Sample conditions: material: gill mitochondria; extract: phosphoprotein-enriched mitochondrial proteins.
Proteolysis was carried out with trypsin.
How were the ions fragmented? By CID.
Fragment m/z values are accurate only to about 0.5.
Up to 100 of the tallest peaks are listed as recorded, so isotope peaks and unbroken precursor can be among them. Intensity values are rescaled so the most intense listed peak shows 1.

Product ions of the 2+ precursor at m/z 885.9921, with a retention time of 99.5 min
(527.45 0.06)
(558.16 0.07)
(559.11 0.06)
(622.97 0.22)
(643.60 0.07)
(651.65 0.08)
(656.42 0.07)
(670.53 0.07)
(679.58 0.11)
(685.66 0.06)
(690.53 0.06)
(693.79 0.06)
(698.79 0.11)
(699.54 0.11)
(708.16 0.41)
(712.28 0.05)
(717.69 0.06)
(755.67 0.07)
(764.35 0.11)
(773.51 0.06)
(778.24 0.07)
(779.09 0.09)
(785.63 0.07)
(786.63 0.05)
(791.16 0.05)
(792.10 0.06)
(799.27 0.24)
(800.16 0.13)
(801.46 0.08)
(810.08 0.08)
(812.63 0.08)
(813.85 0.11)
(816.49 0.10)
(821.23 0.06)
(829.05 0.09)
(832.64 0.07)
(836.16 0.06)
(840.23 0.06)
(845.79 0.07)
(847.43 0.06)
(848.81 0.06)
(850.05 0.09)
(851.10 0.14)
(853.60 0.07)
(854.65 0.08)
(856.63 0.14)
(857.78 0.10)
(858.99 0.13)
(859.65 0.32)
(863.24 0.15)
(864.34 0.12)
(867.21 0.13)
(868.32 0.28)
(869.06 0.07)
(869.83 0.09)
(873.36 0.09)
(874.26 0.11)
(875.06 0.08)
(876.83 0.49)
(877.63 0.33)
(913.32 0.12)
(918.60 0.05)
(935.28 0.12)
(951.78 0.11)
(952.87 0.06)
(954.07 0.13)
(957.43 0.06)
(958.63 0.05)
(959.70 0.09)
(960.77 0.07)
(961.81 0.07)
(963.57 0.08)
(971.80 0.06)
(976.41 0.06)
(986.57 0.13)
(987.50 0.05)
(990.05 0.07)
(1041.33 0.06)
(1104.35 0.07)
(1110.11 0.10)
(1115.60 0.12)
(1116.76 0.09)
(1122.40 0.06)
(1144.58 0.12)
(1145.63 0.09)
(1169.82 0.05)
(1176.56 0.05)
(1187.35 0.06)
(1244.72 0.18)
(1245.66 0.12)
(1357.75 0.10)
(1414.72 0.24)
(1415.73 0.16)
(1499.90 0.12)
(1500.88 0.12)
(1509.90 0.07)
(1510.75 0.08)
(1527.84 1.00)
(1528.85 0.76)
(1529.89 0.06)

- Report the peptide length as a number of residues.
  A total of 16 residues.

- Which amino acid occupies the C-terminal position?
  Residue: lysine (K).

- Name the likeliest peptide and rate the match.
  RPFTSNIGLEELGIPK
Match probability: 0.99
Lower-ranked matches: none found

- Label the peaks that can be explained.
  527.45 y5+, 656.42 y6+ +E, 816.49 b7+, 873.36 b8+ +G, 986.57 b9+ +L, 1115.60 b10+ +E, 1244.72 b11+ +E, 622.97 b11++, 1357.75 b12+ +L, 679.58 b12++, 1414.72 b13+ +G, 708.16 b13++, 1527.84 b14+ +I, 1509.90 b14-H2O+, 1510.75 b14-NH3+, 876.83 prec-H2O++, 987.50 b9+ iso1, 1116.76 b10+ iso1, 1245.66 b11+ iso1, 1415.73 b13+ iso1, 1528.85 b14+ iso1

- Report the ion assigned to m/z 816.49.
  Ion b7+ is the peak at m/z 816.49: the first 7 residues (RPFTSNI), charge 1+.

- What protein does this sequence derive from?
  Dihydrolipoyl dehydrogenase (CGI_10028528, K1Q330), residues 1403 to 1418 (other genes whose proteins hold it: 3).

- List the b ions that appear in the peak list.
  b7, b8, b9, b10, b11, b12, b13 and b14.

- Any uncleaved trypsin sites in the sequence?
  Zero.